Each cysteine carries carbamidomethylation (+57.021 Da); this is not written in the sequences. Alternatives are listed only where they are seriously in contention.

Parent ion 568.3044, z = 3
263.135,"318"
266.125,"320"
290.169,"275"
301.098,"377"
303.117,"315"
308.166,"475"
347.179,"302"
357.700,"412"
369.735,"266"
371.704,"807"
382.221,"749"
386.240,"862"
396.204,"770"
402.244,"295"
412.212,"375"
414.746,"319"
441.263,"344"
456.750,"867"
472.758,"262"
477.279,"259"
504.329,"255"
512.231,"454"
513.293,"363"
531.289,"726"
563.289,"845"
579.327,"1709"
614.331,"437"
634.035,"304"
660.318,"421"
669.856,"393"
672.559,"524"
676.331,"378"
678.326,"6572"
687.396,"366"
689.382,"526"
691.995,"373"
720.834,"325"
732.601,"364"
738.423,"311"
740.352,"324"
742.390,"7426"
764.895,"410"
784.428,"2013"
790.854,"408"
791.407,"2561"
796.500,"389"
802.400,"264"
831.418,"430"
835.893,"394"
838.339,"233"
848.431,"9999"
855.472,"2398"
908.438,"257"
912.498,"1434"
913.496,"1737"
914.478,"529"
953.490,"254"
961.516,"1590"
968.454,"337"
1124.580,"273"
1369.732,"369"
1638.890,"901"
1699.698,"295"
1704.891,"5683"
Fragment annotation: y3 +NLR at 402.244 | y4 +E at 531.289 | y5 +M(ox) at 678.326 | y6 +L at 791.407 | y6^2 at 396.204 | y7 +G at 848.431 | y8 +L at 961.516 | y9 +Y at 1124.580 | y10^2 +K(hib) at 669.856 | b2 +HQ at 266.125 | b4 +VK(hib) at 579.327 | b4^2 at 290.169 | b5 +Y at 742.390 | b5^2 at 371.704 | b6 +L at 855.472 | b7 +G at 912.498 | b7^2 at 456.750 | b8^2 +L at 513.293 | b12^2 at 764.895 | y5-CH4SO at 614.331 | y5-H2O at 660.318 | y7-CH4SO at 784.428 | b3-H2O at 347.179
Shortlist:
1. HQVK(hib)YLGLM(ox)ENLR (90%)
Chemical formula: C75H123N21O22S | Theoretical neutral mass: 1701.8872 Da | Precursor error: +2.4 ppm | From protein: Unconventional myosin-Ic (Myo1c, Q9WTI7) | Location: 644-656 | Protein's organism: Mus musculus | Precursor neutral mass: 1701.891 Da

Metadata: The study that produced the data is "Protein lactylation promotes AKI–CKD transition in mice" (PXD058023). The sample material stems from Mus musculus. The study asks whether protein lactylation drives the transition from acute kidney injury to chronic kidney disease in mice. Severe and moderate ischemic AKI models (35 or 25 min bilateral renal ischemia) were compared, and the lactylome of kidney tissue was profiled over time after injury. Conditions of this sample: material: kidney. Digested with trypsin. These spectra were measured on timsTOF Pro. These are deconvoluted peaks, so an ion of higher charge, the precursor included, can appear at its 1+ m/z.